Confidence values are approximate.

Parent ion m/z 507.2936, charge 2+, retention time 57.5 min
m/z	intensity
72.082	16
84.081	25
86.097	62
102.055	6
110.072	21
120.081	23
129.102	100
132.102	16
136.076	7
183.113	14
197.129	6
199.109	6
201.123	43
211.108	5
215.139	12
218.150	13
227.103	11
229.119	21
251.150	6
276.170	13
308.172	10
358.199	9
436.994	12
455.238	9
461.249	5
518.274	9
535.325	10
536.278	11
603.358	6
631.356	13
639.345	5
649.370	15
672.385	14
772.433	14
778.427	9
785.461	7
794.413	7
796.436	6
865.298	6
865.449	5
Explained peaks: 72.082 V immonium | 84.081 K-NH3 immonium | 86.097 L/I immonium | 102.055 a1+ | 110.072 H immonium | 120.081 F immonium | 201.123 a2+ | 211.108 b2-H2O+ | 218.150 y2+ | 229.119 b2+ | 251.150 int IH | 276.170 int FK | 308.172 int IHG | 455.238 int HGIF | 461.249 b4-H2O+ | 518.274 b5-H2O+ | 535.325 y5+ | 536.278 b5+ | 631.356 b6-H2O+ | 649.370 b6+ | 672.385 y6+ | 778.427 b7-H2O+ | 785.461 y7+ | 796.436 b7+
Likeliest peptide: EVIHGIFKA
Est. probability: 99%
Formula: C48H76N12O12 | Monoisotopic mass: 1012.5706 Da | Error: +2.1 ppm | Intensity explained: 61% | Backbone bonds with an ion: 6 of 8 | Species: Homo sapiens

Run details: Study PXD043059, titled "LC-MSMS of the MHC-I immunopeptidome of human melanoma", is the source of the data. Material from Homo sapiens was analysed. Sample conditions: extract: MHC class I immunoprecipitated peptides. Sample preparation did not include digestion with a protease. MS instrument: orbitrap.